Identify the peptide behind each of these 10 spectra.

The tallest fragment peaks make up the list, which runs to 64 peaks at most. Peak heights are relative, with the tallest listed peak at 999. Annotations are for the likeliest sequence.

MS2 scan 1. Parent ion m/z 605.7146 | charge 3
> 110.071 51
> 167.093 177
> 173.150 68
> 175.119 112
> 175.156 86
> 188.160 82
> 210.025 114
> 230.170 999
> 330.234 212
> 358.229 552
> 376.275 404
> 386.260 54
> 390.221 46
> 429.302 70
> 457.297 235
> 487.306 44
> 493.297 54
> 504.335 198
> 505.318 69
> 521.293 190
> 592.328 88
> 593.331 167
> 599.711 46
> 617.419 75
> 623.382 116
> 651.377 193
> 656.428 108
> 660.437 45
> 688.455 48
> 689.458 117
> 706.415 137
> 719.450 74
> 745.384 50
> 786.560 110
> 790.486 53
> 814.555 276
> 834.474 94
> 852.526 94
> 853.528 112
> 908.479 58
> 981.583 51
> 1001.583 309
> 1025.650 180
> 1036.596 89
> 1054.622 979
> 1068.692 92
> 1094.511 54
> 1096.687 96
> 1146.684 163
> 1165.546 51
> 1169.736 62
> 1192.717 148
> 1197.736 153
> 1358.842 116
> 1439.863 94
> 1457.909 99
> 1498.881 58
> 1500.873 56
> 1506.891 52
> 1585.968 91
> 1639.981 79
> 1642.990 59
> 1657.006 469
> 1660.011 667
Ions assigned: 376.275 y1 +K(tmt), 505.318 y2 +E, 719.450 y4 +TL, 790.486 y5 +A, 1001.583 y7 +PN, 1358.842 y8 +K(tmt), 1457.909 y9 +V, 358.229 b1 +(tmt)-Q, 457.297 b2 +V, 814.555 b3 +K(tmt), 1025.650 b5 +PN, 1096.687 b6 +A, 1197.736 b7 +T, 1439.863 b9 +LE, 487.306 y2-H2O, 330.234 a1, 429.302 a2, 786.560 a3, 1068.692 a6, 1169.736 a7, 599.711 prec-H2O(3+), 230.170 whole tag
Peptide call: (tmt)-QVK(tmt)PNATLEK(tmt)
Chance of being right: 0.99
Species: Homo sapiens

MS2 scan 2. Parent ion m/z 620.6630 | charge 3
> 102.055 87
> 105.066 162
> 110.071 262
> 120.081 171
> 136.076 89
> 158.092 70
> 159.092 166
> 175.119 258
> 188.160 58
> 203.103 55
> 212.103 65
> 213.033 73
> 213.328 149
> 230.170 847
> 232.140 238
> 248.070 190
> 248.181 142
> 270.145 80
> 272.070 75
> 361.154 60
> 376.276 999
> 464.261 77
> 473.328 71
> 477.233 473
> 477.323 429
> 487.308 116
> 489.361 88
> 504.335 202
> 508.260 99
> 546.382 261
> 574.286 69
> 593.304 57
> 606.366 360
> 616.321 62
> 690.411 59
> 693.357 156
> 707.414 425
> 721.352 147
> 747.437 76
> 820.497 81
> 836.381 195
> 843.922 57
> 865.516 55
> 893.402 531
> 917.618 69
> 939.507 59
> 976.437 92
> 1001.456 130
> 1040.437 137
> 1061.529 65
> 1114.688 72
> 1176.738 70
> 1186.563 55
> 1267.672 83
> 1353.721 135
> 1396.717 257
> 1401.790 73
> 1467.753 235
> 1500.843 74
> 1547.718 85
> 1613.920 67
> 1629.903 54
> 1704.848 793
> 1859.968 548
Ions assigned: 175.119 y1 +R, 464.261 y4 +AFA, 593.304 y5 +E, 508.260 b2 +(tmt)-YD, 865.516 b3 +K(tmt), 1267.672 b6 +IC(cam)E, 1396.717 b7 +E, 1467.753 b8 +A, 158.092 y1-NH3, 1859.968 prec, 102.055 imm(E), 120.081 imm(F), 136.076 imm(Y), 230.170 whole tag
Peptide call: (tmt)-YDK(tmt)IC(cam)EEAFAR
Chance of being right: 0.90
Species: Homo sapiens

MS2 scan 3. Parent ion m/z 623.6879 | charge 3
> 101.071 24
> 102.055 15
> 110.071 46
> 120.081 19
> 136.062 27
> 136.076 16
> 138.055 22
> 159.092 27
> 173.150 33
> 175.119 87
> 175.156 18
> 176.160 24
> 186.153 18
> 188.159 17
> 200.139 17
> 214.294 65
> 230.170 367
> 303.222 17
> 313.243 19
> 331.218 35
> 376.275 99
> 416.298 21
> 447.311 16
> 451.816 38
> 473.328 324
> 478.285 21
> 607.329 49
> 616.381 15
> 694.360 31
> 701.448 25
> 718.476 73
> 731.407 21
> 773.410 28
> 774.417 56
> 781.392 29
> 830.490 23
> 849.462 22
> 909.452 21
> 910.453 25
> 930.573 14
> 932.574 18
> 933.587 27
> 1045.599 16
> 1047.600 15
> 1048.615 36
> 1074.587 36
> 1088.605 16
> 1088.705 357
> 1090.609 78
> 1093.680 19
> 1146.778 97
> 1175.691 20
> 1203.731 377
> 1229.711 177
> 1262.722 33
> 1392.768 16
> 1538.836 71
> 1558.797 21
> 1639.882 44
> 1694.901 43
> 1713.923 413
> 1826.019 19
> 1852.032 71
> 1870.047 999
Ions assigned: 175.119 y1 +R, 718.476 y4 +SVK(tmt), 1175.691 y8, 1262.722 y9 +S, 1538.836 y11 +FE, 331.218 b1 +(tmt)-T, 478.285 b2 +F, 607.329 b3 +E, 694.360 b4 +S, 781.392 b5 +S, 909.452 b6 +Q, 701.448 y4-NH3, 830.490 y5-NH3, 303.222 a1, 101.071 imm(Q), 102.055 imm(E), 120.081 imm(F), 230.170 whole tag
Peptide call: (tmt)-TFESSQIESVK(tmt)R
Chance of being right: 0.90
Species: Homo sapiens

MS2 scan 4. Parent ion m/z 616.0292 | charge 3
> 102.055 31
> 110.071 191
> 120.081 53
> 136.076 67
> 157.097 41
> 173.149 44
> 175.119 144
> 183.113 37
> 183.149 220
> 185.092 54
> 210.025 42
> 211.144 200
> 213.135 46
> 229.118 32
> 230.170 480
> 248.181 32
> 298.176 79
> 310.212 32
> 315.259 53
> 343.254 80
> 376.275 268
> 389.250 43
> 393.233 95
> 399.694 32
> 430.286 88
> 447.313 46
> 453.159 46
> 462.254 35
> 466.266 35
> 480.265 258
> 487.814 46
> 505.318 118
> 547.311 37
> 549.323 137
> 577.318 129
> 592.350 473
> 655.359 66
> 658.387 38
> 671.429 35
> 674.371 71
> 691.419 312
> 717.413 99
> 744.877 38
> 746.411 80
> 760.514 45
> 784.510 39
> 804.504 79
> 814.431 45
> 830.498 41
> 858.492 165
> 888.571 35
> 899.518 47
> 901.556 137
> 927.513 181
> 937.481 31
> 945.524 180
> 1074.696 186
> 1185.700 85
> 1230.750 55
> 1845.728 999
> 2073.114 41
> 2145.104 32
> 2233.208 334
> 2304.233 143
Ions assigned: 376.275 y1 +K(tmt), 505.318 y2 +E, 592.350 y3 +S, 691.419 y4 +V, 804.504 y5 +L, 901.556 y6 +P, 393.233 b1 +(tmt)-Y, 480.265 b2 +S, 577.318 b3 +P, 674.371 b4 +P, 858.492 b6 +AI, 945.524 b7 +S, 462.254 b2-H2O, 927.513 b7-H2O, 549.323 a3, 830.498 a6, 298.176 internal ISP, 310.212 internal PLV, 466.266 internal PPAIS, 102.055 imm(E), 136.076 imm(Y), 230.170 whole tag
Peptide call: (tmt)-YSPPAISPLVSEK(tmt)
Chance of being right: 0.99
Species: Homo sapiens

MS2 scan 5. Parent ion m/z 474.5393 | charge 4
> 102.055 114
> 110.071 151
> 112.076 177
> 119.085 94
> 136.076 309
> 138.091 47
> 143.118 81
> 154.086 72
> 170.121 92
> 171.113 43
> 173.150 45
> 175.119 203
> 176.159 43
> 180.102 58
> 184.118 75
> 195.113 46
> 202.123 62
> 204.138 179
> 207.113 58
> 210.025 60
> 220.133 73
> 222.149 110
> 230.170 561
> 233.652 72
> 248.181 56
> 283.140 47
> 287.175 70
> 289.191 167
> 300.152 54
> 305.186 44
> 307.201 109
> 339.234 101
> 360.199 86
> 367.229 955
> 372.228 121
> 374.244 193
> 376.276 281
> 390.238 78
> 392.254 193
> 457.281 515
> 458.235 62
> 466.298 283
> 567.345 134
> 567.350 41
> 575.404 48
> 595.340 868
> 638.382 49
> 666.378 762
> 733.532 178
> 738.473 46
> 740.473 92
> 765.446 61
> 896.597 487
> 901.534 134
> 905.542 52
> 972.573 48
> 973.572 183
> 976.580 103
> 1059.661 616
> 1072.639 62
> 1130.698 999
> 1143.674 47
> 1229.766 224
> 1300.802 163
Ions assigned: 376.276 y1 +K(tmt), 733.532 y2 +K(tmt), 896.597 y3 +Y, 1059.661 y4 +Y, 1130.698 y5 +A, 1229.766 y6 +V, 1300.802 y7 +A, 367.229 b1 +(tmt)-H, 184.118 b1(2+), 466.298 b2 +V, 233.652 b2(2+), 595.340 b3 +E, 666.378 b4 +A, 765.446 b5 +V, 339.234 a1, 567.345 a3, 638.382 a4, 143.118 internal AV-CO, 171.113 internal AV, 102.055 imm(E), 110.071 imm(H), 136.076 imm(Y), 230.170 whole tag
Peptide call: (tmt)-HVEAVAYYK(tmt)K(tmt)
Chance of being right: 0.99
Species: Homo sapiens

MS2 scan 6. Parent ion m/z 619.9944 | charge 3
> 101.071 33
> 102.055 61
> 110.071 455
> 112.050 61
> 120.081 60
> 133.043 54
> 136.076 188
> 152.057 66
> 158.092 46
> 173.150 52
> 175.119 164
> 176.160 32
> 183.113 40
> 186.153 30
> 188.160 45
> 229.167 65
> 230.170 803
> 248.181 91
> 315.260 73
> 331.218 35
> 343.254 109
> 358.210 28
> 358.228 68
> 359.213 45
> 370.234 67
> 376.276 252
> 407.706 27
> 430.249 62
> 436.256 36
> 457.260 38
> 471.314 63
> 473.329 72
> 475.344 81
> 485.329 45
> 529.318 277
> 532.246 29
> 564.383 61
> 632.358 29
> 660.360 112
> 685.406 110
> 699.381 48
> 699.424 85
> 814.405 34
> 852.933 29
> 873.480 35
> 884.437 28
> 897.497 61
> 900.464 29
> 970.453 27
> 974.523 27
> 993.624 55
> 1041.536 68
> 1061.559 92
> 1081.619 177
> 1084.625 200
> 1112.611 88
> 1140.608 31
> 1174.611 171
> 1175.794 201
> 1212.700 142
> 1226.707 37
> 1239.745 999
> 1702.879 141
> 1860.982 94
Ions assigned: 175.119 y1 +R, 873.480 y7, 974.523 y8 +T, 1061.559 y9 +S, 343.254 b1 +(tmt)-L, 529.318 b3 +AD, 660.360 b4 +M, 158.092 y1-NH3, 315.260 a1, 101.071 imm(Q), 102.055 imm(E), 110.071 imm(H), 230.170 whole tag
Peptide call: (tmt)-LADMHSTEISLQQR
Chance of being right: 0.99
Species: Homo sapiens

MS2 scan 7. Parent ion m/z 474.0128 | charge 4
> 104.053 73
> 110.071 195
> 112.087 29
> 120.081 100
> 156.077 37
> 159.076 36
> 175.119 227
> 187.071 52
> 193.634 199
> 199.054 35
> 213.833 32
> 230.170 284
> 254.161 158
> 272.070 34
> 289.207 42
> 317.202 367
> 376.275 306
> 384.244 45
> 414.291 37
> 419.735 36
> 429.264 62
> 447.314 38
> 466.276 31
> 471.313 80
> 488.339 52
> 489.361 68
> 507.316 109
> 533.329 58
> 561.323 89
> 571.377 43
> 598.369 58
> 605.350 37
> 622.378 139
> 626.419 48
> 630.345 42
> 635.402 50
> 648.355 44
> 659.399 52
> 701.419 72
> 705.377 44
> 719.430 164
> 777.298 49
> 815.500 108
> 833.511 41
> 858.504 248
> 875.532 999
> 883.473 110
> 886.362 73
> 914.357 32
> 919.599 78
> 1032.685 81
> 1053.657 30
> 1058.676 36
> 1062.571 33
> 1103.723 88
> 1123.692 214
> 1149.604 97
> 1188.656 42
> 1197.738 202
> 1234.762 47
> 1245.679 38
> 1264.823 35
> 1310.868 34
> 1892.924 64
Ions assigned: 175.119 y1 +R, 622.378 y5, 875.532 y7 +PR, 1188.656 y10 +PTD, 1245.679 y11 +G, 317.202 b1 +(tmt)-S, 561.323 b3 +PF, 648.355 b4 +S, 705.377 b5 +G, 507.316 y4-H2O, 605.350 y5-NH3, 858.504 y7-NH3, 630.345 b4-H2O, 289.207 a1, 533.329 a3, 701.419 internal PRPPPR, 112.087 imm(R-NH3), 120.081 imm(F), 230.170 whole tag
Peptide call: (tmt)-SPFSGPTDPRPPPRR
Chance of being right: 0.99
Species: Homo sapiens

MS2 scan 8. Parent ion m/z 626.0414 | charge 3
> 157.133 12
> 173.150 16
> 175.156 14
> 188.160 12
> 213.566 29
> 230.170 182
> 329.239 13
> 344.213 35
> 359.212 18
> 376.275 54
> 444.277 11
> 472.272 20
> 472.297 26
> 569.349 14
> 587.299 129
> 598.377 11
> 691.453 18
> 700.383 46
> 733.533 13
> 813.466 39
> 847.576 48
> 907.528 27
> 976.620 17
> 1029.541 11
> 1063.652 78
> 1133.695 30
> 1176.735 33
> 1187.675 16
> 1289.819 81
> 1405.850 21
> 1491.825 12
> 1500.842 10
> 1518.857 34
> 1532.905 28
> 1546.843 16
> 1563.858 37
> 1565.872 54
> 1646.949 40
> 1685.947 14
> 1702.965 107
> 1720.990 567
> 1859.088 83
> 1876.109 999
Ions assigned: 376.275 y1 +K(tmt), 733.533 y2 +K(tmt), 847.576 y3 +N, 976.620 y4 +E, 1063.652 y5 +S, 1176.735 y6 +I, 1289.819 y7 +L, 1532.905 y9 +QD, 344.213 b1 +(tmt)-N, 472.272 b2 +Q, 587.299 b3 +D, 700.383 b4 +L, 813.466 b5 +I, 1029.541 b7 +SE, 1500.842 b9 +NK(tmt), 444.277 a2, 1876.109 prec, 230.170 whole tag
Peptide call: (tmt)-NQDLISENK(tmt)K(tmt)
Chance of being right: 0.99
Species: Homo sapiens

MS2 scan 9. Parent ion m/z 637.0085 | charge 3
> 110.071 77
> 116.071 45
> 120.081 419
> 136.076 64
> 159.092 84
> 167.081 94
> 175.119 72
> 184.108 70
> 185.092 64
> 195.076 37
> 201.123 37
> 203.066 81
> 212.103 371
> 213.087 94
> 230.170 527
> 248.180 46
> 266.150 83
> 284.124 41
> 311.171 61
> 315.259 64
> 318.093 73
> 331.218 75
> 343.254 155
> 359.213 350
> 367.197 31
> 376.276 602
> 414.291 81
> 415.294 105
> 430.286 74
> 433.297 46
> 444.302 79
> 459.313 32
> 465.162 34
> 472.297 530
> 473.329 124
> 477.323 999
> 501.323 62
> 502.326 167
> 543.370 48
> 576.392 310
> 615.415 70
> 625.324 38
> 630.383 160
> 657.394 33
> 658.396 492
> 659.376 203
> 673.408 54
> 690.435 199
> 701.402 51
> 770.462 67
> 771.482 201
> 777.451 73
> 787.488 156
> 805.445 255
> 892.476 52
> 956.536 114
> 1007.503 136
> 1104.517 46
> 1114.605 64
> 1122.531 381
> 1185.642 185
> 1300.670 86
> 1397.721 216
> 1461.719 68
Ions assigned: 376.276 y1 +K(tmt), 477.323 y2 +T, 576.392 y3 +V, 690.435 y4 +N, 787.488 y5 +P, 359.213 b1 +(tmt)-E, 472.297 b2 +L, 805.445 b4 +WF, 892.476 b5 +S, 1007.503 b6 +D, 1122.531 b7 +D, 459.313 y2-H2O, 673.408 y4-NH3, 770.462 y5-NH3, 1104.517 b7-H2O, 331.218 a1, 444.302 a2, 630.383 a3, 777.451 a4, 184.108 internal PN-CO, 185.092 internal DP-CO, 201.123 internal VT, 203.066 internal SD, 212.103 internal PN, 213.087 internal DP, 311.171 internal PNV, 318.093 internal SDD, 465.162 internal FSDD, 120.081 imm(F), 159.092 imm(W), 230.170 whole tag
Peptide call: (tmt)-ELWFSDDPNVTK(tmt)
Chance of being right: 0.99
Species: Homo sapiens

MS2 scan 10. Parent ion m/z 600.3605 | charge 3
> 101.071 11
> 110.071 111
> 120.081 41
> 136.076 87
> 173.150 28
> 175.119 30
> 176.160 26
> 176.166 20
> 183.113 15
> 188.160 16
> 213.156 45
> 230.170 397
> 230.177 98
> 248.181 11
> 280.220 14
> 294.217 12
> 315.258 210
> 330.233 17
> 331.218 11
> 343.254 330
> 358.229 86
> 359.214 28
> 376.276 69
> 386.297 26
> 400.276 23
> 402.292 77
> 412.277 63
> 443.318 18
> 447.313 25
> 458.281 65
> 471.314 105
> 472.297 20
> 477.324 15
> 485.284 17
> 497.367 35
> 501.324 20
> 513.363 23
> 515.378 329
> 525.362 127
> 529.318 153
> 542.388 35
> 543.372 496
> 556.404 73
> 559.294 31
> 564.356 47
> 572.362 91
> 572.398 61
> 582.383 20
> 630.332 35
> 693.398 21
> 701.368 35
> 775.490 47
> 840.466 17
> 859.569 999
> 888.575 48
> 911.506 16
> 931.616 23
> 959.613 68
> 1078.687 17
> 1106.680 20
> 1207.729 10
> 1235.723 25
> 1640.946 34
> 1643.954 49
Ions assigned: 376.276 y1 +K(tmt), 477.324 y2 +T, 564.356 y3 +S, 693.398 y4 +E, 840.466 y5 +F, 911.506 y6 +A, 294.217 b1(2+) +(tmt)-K(tmt), 775.490 b3 +MG, 888.575 b4 +L, 959.613 b5 +A, 1106.680 b6 +F, 1235.723 b7 +E, 931.616 a5, 1078.687 a6, 1207.729 a7, 120.081 imm(F), 230.170 whole tag
Peptide call: (tmt)-K(tmt)MGLAFESTK(tmt)
Chance of being right: 0.90
Species: Homo sapiens

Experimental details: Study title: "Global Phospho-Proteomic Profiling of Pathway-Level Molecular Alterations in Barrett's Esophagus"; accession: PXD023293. Sampled organism(s): Homo sapiens. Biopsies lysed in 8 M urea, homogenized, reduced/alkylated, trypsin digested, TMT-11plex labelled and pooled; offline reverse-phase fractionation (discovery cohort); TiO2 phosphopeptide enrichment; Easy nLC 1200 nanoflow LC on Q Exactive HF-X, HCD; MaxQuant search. The digestion used trypsin. MS/MS acquired on Q Exactive HF-X. Processing: isotope clusters collapsed and converted to charge 1; other peaks left as measured.